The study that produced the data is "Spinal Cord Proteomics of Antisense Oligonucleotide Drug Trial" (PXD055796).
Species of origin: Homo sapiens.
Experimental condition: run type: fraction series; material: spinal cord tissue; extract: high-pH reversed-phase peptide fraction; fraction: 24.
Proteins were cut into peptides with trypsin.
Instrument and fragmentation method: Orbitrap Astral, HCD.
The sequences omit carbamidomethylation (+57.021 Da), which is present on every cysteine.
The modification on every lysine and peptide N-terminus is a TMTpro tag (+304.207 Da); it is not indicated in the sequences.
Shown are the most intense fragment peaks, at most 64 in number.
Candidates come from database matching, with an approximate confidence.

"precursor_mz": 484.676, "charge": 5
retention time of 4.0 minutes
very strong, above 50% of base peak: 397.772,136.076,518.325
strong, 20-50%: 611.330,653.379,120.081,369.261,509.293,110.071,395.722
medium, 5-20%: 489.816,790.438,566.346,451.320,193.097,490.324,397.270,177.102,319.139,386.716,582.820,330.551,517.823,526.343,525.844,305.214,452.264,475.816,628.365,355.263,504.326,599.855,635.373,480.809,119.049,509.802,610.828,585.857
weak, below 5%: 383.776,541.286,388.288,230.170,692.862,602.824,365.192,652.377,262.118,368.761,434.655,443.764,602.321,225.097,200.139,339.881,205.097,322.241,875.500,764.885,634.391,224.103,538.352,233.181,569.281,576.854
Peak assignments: [(397.772, "b2++"), (136.076, "imm. Y"), (518.325, "b5++"), (611.330, "y8++"), (653.379, "y3"), (120.081, "imm. F"), (369.261, "b1++"), (110.071, "imm. H"), (395.722, "y4++"), (489.816, "b4++"), (790.438, "y4"), (566.346, "y2"), (451.320, "y1"), (177.102, "int. GF-CO"), (319.139, "int. GFN"), (386.716, "y4-H2O++"), (582.820, "y7++"), (305.214, "whole tag"), (452.264, "y5++"), (628.365, "b7++"), (599.855, "b6++"), (635.373, "y3-H2O"), (480.809, "b4-H2O++"), (692.862, "y9++"), (602.824, "y8-H2O++ isotope"), (365.192, "int. NLH"), (262.118, "int. FN"), (602.321, "y8-H2O++"), (225.097, "int. HS"), (205.097, "int. GF"), (764.885, "y11++")]
Shortlist:
- KGPSGYGFNLHSDK	99%
Modified residues: only the fixed ones
Intensity explained: 75%
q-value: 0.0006
Stretches of unproven order: F8-N9